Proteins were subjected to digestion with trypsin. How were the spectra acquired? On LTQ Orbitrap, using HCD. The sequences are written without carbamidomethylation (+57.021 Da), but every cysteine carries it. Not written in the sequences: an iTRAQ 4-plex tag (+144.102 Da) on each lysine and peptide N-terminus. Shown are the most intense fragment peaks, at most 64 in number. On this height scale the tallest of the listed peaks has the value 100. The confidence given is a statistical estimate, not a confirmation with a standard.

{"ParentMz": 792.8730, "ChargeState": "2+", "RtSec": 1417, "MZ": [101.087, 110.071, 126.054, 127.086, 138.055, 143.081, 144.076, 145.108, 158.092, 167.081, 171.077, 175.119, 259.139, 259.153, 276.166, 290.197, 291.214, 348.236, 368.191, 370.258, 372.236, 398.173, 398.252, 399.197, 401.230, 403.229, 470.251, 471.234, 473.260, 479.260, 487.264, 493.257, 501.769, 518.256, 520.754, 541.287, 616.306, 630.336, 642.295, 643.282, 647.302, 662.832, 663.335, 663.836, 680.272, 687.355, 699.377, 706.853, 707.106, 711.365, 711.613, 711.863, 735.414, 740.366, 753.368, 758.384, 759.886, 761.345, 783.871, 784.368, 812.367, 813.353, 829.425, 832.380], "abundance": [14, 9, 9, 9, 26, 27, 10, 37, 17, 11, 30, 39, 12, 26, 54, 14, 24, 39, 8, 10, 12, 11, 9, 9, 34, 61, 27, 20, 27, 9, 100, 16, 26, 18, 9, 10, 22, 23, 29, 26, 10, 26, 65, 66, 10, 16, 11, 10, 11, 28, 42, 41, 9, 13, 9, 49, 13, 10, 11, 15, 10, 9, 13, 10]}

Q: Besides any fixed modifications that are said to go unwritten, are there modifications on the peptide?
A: None.

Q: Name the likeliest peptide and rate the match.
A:
1) NIDEHANEDVER (99%)

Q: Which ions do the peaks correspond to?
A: 175.12 is y1 | 403.23 is y3 | 518.26 is y4 | 647.30 is y5 | 761.35 is y6 | 832.38 is y7 | 259.15 is b1 | 372.24 is b2 | 487.26 is b3 | 616.31 is b4 | 753.37 is b5 | 158.09 is y1-17 | 783.87 is prec-18(2+) | 110.07 is imm. H | 145.11 is cleaved tag | 784.37 is prec-18(2+) 13C

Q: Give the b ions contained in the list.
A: b1, b2, b3, b4 and b5.